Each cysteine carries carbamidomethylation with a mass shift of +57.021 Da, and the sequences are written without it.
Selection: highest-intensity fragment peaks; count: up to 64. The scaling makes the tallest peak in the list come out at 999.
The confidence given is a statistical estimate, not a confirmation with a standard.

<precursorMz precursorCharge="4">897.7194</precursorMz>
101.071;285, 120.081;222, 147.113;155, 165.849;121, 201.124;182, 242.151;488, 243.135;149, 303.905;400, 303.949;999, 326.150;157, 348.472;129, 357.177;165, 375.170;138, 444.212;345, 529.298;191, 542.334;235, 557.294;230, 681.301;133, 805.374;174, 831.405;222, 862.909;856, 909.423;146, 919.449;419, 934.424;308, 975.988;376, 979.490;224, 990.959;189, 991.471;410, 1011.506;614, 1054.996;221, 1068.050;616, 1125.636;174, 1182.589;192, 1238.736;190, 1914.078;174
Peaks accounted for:
ion	m/z
immonium Q	101.071
y1	147.113
b2	242.151
y6	681.301
y15++	805.374
y17++	934.424
y18++	990.959
y19++	1054.996
b10	1125.636
b11	1238.736
Matches: {"IQVLTDKIDVLLQQIEELGSEGKVEEAQGM[Oxidation]MK": "50%", "IQVLTDKIDVLLQQIEELGSEGKVEEAQGMM[Oxidation]K": "35%"}
Observed mass: 3586.848 Da

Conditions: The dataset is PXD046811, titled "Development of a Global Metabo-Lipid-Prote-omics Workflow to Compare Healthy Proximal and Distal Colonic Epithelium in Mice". Taxon: Mus musculus. Sample conditions: genotype: wild type; health: healthy. The proteins underwent trypsin digestion. Instrument and fragmentation method: Q Exactive HF-X, HCD.